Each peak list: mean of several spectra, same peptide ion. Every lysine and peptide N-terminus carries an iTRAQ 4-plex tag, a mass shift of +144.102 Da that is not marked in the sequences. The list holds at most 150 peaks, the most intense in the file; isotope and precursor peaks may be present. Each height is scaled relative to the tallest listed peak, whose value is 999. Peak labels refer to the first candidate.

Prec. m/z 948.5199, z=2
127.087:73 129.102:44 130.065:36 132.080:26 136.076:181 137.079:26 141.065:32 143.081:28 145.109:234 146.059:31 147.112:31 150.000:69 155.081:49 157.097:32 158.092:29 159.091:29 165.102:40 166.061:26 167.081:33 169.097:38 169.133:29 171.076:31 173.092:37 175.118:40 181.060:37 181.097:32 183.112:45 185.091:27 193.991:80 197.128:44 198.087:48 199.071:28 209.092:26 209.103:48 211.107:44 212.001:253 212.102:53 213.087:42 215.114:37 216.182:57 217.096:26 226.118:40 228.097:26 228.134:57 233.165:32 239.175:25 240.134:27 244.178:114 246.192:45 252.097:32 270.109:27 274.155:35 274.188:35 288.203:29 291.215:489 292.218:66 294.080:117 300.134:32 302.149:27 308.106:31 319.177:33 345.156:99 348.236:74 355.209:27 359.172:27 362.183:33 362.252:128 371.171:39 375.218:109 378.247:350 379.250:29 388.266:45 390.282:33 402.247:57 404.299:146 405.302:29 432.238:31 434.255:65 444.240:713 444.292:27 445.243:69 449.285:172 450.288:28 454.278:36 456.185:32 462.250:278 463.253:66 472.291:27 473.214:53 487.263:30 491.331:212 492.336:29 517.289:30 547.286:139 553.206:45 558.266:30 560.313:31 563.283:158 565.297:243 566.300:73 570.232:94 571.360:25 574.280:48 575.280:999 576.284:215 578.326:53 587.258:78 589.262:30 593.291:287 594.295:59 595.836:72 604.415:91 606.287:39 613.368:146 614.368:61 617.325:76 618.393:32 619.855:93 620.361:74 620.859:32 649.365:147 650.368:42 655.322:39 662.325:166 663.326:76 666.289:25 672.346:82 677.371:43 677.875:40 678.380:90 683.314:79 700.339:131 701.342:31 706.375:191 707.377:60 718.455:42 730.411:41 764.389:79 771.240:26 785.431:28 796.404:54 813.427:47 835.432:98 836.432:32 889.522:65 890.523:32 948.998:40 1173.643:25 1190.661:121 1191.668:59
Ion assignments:
y1 +K 291.215
y2 +S 378.247
y3 +I 491.331
y4 +L 604.415
y5 +N 718.455
y7 +GN 889.522
y10 +PGF 1190.661
y10^2+ 595.836
b1 +V 244.178
b2 +M 375.218
b3 +S 462.250
b4 +M 593.291
b5 +I 706.375
y1-17 274.188
y10-17 1173.643
b3-18 444.240
b4-18 575.280
a1 216.182
a3 434.255
a4 565.297
a5 678.380
internal PG-28 127.087
internal PG 155.081
internal NL 228.134
internal PGF 302.149
internal PGFG 359.172
internal PGFGN 473.214
internal PGFGNN 587.258
tag ion 145.109
y1 iso1 292.218
y2 iso1 379.250
b3-18 iso1 445.243
b3 iso1 463.253
y3 iso1 492.336
a4 iso1 566.300
b4-18 iso1 576.284
b4 iso1 594.295
b5 iso1 707.377
y7 iso1 890.523
y10 iso1 1191.668
Proposed peptides:
1) VMSMIPGFGNNLISK (confidence 0.99)
Modifications: only the fixed ones | Elemental formula: C79[13C]6H142N20[15N]2O22S2 | Calculated monoisotopic mass: 1895.0252 Da | Explained intensity: 50% | Bonds covered: 11 of 14

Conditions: The biological source of the sample is Plasmodium falciparum. Note that fragmentation was by HCD.